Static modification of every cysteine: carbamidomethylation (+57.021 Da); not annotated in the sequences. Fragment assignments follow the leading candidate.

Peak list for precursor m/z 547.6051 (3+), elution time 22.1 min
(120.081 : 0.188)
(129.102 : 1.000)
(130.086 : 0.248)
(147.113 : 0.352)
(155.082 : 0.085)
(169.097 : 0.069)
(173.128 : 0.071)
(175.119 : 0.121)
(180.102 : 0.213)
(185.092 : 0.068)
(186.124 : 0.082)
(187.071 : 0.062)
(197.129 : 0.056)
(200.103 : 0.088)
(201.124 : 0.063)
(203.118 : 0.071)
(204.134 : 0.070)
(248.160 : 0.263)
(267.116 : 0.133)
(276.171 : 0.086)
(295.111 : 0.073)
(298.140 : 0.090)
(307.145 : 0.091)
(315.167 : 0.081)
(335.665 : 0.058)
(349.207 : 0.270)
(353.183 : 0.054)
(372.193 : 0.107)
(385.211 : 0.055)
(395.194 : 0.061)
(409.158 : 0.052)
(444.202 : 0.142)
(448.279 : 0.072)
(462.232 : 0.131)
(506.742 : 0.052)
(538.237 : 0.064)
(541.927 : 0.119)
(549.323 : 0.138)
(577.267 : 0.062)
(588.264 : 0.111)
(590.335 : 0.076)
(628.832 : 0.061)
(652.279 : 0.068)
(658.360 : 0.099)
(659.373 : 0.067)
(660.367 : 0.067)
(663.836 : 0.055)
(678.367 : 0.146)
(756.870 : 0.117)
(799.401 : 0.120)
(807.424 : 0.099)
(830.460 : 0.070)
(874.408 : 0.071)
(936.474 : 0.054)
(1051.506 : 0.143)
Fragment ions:
  147.11 y1 +K
  248.16 y2 +T
  349.21 y3 +T
  448.28 y4 +V
  549.32 y5 +T
  678.37 y6 +E
  807.42 y7 +E
  663.84 y11 2+
  756.87 y13 2+ +GE
  186.12 b2 +KG
  315.17 b3 +E
  462.23 b4 +F
  590.34 b5 +K
  353.18 b6 2+ +D
  129.10 y1-H2O
  130.09 y1-NH3
  660.37 y6-H2O
  169.10 b2-NH3
  298.14 b3-NH3
  538.24 b9-NH3 2+
  588.26 b10-H2O 2+
  541.93 parent-NH3 3+
  173.13 int. TV-CO
  187.07 int. GE
  201.12 int. TV
  276.17 int. FK
  120.08 immonium F
Proposed peptides:
* KGEFKDEEETVTTK [99%]
Mods: none | Formula: C70H113N17O28 | Precursor mass error: -0.4 ppm | Intensity explained: 63% | Bond coverage: 13 of 13 | Source protein: Clathrin interactor 1 (CLINT1, Q14677) | Taxon: Homo sapiens

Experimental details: Source organism: Homo sapiens. Recorded for this sample: clinical group: histologically normal; time: fetal; material: gut; extract: basic reversed-phase peptide fractionation; method: basic reversed-phase fractionation, LTQ Orbitrap Elite; fraction: 03. The peptide ions were fragmented by HCD.